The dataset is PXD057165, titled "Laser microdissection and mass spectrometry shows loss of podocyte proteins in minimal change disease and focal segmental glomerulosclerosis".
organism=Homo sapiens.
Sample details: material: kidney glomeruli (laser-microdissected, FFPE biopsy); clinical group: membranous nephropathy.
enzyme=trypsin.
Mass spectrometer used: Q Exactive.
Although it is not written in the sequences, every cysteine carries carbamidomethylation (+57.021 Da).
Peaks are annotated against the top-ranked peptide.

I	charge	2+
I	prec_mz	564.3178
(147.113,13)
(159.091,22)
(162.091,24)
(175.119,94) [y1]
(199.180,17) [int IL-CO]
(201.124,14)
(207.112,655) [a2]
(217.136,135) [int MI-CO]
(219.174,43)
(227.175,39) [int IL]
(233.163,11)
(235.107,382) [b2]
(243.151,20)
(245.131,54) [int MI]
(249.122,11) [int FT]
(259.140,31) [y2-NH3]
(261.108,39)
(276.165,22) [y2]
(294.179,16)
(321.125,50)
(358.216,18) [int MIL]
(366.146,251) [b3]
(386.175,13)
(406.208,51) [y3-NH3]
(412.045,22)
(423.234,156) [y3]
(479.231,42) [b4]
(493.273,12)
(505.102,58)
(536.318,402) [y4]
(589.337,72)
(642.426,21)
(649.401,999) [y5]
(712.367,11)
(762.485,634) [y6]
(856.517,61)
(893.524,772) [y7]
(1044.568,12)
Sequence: SFMILIFTR (0.99)
Modifications: none; Monoisotopic mass: 1126.6209 Da; Precursor mass error: +0.1 ppm; Explained intensity: 90%; Bond coverage: 7 of 8; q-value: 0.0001; Protein: GTPase IMAP family member 4 (GIMAP4, Q9NUV9); Protein positions: 147-155; Observed mass: 1126.621 Da; Stretches of unproven order: S1-F2